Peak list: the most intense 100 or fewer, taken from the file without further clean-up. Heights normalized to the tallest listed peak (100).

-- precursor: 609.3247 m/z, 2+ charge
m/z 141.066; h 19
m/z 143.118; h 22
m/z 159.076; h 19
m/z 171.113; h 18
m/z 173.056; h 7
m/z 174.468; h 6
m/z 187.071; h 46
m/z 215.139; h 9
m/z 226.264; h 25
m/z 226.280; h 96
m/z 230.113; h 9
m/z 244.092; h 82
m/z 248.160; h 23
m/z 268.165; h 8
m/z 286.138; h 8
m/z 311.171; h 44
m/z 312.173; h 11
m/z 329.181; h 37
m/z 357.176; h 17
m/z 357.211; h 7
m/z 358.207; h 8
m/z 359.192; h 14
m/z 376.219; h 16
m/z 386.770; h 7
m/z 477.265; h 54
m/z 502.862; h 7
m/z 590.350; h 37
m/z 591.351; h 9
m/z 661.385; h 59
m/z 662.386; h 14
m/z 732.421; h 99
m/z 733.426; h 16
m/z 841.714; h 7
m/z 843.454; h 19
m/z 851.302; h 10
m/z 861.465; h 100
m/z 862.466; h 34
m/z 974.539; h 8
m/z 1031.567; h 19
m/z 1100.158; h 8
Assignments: y8 = 861.465, y7 = 732.421, b3 = 244.092, y6 = 661.385, y4 = 477.265, b2 = 187.071, y5 = 590.350, a4 = 329.181, y8 isotope = 862.466, y2 = 248.160, internal-GL-CO = 143.118, y8-H2O = 843.454, a2 = 159.076, y10 = 1031.567, internal-GL = 171.113, b4 = 357.176, y7 isotope = 733.426, y3 = 376.219, y6 isotope = 662.386, y3-NH3 = 359.192, y5 isotope = 591.351, internal-LT = 215.139, internal-TQ = 230.113, internal-DGL = 286.138, y9 = 974.539, y3-H2O = 358.207, internal-DG = 173.056, internal-AALT = 357.211
Candidates, best first:
* ADGLEAALTQTK [99%]
Theoretical neutral mass: 1216.6299 Da; Precursor error: +4.0 ppm; Matched intensity: 77%; Backbone bonds with an ion: 9 of 11; Taxon: Chlamydomonas reinhardtii; Order not fixed by the main ion series: A1-D2, T11-K12

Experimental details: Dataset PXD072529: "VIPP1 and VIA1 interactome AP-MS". The study covers Synechocystis sp. PCC 6803 and Chlamydomonas reinhardtii. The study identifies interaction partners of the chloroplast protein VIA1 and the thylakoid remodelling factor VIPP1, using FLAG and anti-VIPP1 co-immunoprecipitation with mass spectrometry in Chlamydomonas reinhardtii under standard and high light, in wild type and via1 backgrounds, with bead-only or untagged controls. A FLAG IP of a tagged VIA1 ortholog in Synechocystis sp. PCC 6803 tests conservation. The proteins had been digested by trypsin. Ions fragmented via HCD.